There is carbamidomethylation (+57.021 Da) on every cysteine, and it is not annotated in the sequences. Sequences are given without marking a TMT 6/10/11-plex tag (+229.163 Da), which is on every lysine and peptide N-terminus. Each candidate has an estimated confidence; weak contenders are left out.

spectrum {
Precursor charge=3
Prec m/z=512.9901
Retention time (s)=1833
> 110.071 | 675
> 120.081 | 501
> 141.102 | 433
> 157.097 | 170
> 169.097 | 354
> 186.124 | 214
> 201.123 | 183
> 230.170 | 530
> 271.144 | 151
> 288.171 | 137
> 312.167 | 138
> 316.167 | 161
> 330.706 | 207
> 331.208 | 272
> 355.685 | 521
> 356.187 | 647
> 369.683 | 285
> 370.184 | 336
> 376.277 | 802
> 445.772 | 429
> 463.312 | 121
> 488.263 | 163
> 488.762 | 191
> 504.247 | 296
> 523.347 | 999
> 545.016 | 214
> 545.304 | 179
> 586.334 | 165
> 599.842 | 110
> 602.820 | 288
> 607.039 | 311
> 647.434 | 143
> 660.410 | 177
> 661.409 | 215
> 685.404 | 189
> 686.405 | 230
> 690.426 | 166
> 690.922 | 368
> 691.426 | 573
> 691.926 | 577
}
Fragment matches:
376.277	y1
463.312	y2
647.434	y4
445.772	b4++
230.170	whole tag
Putative peptide: KTSDALSK
Confidence: 90%
Modifications: only the fixed ones | Error: -0.4 ppm | Backbone bonds with an ion: 3 of 7 | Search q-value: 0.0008 | Residues the ladder does not order: K1-D4, A5-L6

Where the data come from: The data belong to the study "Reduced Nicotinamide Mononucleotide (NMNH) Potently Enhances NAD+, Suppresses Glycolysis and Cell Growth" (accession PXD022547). Taxonomy: Homo sapiens. Recorded for this sample: material: cultured cells. Enzyme: trypsin. The instrument was Orbitrap Fusion Lumos, and the fragmentation method was HCD.